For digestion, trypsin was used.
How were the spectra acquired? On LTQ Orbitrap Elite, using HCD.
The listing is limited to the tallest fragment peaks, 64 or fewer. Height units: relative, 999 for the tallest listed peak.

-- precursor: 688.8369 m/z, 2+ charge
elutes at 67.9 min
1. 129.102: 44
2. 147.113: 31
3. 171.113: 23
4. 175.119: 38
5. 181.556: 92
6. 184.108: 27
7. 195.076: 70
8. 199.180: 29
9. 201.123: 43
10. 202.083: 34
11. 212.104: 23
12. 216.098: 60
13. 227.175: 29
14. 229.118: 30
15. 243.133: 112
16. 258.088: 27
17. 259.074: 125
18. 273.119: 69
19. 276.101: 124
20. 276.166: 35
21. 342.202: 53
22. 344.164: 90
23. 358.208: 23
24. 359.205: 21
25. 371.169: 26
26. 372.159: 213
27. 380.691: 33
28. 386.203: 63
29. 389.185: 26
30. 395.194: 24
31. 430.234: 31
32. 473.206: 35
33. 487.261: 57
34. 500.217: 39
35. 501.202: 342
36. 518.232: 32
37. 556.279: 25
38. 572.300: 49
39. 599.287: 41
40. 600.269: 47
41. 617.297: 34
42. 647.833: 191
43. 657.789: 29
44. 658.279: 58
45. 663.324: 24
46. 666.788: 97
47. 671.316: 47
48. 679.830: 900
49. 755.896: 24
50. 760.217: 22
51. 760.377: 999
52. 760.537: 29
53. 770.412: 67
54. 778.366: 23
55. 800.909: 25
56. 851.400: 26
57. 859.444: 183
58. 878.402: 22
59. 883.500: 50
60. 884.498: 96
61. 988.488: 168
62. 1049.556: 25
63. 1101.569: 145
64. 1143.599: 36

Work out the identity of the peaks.
y1 +R (175.119); y2 +T (276.166); y5 +NC(cam)I (663.324); y6 +P (760.377); y6++ (380.691); y7 +V (859.444); y8 +E (988.488); y9 +I (1101.569); b2 +QM(ox) (276.101); b3 +I (389.185); b4 +E (518.232); b5 +V (617.297); b2-CH4SO (212.104); b2-H2O (258.088); b2-NH3 (259.074); b3-H2O (371.169); b3-NH3 (372.159); b4-H2O (500.217); b4-NH3 (501.202); b5-H2O (599.287); b5-NH3 (600.269); prec-H2O++ (679.830); EV-CO internal (201.123); EV internal (229.118); IE internal (243.133); IEV internal (342.202)

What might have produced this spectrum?
QM(ox)IEVPNC(cam)ITR
How sure: 99%
Other contenders: n/a